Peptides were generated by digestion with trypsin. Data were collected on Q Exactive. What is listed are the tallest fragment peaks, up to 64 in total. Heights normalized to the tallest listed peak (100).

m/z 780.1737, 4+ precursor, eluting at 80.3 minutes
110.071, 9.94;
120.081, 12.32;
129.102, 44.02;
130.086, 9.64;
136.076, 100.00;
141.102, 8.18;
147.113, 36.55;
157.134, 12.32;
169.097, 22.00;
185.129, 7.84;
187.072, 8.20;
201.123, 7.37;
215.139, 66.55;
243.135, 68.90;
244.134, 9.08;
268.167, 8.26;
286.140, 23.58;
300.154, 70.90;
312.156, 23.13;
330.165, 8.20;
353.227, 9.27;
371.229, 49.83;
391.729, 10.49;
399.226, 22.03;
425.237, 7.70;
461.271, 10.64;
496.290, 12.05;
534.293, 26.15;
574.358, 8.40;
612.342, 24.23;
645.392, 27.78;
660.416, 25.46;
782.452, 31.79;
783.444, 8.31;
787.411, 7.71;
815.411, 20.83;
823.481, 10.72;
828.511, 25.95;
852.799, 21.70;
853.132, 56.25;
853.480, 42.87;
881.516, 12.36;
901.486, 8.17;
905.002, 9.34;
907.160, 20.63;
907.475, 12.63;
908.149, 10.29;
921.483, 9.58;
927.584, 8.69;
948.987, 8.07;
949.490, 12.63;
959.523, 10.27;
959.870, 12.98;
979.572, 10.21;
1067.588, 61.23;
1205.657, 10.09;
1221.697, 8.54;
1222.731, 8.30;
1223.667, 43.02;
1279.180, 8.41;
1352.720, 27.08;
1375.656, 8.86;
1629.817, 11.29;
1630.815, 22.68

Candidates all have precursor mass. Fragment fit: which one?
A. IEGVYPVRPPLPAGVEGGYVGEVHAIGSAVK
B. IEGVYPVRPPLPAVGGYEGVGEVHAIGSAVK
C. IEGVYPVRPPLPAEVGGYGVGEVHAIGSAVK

B, namely IEGVYPVRPPLPAVGGYEGVGEVHAIGSAVK. Counting the matched b and y ions gives 16 for A, 21 for B and 18 for C.

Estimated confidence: 0.99
What each peak is:
110.071: imm. H
129.102: y1-H2O
130.086: y1-NH3
136.076: imm. Y
141.102: internal PA-CO
147.113: y1
157.134: internal AI-CO
169.097: internal PA
185.129: internal AI
187.072: internal EG
215.139: a2
243.135: b2
268.167: internal PAV
286.140: internal EGV
300.154: b3
353.227: internal PVR
371.229: a4
391.729: y8(2+)
399.226: b4
461.271: y5
534.293: y11(2+)
574.358: y6
612.342: y13(2+)
645.392: y7
660.416: internal PVRPPL
782.452: y8
815.411: y17(2+)
852.799: y26(3+)
853.132: y26(3+) isotope
881.516: y9
907.160: y27(3+)
948.987: y20(2+)
949.490: y20(2+) isotope
1067.588: y11
1205.657: y13-H2O
1221.697: b11
1223.667: y13
1352.720: y14
1629.817: y17